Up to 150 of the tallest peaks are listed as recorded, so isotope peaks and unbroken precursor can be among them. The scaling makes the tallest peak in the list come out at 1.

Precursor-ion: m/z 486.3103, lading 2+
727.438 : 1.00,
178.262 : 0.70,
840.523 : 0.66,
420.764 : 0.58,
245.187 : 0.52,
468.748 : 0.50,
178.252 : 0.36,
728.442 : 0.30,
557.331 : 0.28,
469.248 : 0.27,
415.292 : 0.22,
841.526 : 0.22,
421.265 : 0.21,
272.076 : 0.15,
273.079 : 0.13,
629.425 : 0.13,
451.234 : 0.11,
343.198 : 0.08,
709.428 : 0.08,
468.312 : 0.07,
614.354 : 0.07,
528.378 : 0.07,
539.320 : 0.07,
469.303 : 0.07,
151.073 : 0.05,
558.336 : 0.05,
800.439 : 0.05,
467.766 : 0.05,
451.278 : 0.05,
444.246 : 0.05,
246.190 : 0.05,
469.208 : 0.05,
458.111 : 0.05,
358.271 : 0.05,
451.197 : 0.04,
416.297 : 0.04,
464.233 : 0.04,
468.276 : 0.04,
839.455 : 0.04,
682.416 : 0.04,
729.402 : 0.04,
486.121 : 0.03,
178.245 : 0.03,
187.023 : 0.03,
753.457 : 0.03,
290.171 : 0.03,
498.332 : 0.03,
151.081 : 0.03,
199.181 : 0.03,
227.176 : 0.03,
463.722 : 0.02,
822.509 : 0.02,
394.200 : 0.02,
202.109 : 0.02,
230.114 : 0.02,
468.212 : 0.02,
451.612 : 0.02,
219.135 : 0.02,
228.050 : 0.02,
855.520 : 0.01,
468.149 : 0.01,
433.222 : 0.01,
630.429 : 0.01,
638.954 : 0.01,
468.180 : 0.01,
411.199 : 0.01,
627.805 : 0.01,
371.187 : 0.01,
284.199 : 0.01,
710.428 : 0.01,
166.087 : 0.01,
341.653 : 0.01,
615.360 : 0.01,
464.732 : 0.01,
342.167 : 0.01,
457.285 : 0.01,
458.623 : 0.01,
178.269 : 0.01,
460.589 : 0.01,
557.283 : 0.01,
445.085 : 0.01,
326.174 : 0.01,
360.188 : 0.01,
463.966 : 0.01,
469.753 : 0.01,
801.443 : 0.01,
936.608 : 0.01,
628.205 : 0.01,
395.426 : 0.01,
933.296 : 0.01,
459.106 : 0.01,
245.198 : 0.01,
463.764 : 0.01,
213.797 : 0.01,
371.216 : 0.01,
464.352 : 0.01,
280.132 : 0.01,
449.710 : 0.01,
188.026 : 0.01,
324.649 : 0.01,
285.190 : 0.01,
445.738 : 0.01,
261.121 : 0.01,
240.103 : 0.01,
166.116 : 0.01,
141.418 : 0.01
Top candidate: TQITLGILI
Confidence: almost certain, 99%
Monoisotopic mass: 970.6063 Da; Matched intensity: 47%; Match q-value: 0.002; Protein: Leukocyte antigen CD37 (CD37, P11049); Measured neutral mass: 970.606 Da; Stretches of unproven order: T1-Q2
Identified fragments: 227.176 = y(2)-H2O | 230.114 = b(2) | 245.187 = y(2) | 246.190 = y(2) isotope | 284.199 = int(LGI) | 326.174 = b(3)-NH3 | 343.198 = b(3) | 358.271 = y(3) | 415.292 = y(4) | 416.297 = y(4) isotope | 444.246 = b(4) | 528.378 = y(5) | 539.320 = b(5)-H2O | 557.331 = b(5) | 558.336 = b(5) isotope | 614.354 = b(6) | 615.360 = b(6) isotope | 629.425 = y(6) | 630.429 = y(6) isotope | 709.428 = b(7)-H2O | 710.428 = b(7)-H2O isotope | 727.438 = b(7) | 728.442 = b(7) isotope | 822.509 = b(8)-H2O | 840.523 = b(8) | 841.526 = b(8) isotope

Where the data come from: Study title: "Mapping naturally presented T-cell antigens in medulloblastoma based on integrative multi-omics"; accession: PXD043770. The sample was prepared from Homo sapiens. Recorded for this sample: material: brain tumor tissue; clinical group: medulloblastoma; extract: HLA class I immunoprecipitation (W6/32). The analysis was done without digesting the sample with a protease. MS2 spectra: CID, acquired on Orbitrap Fusion Lumos.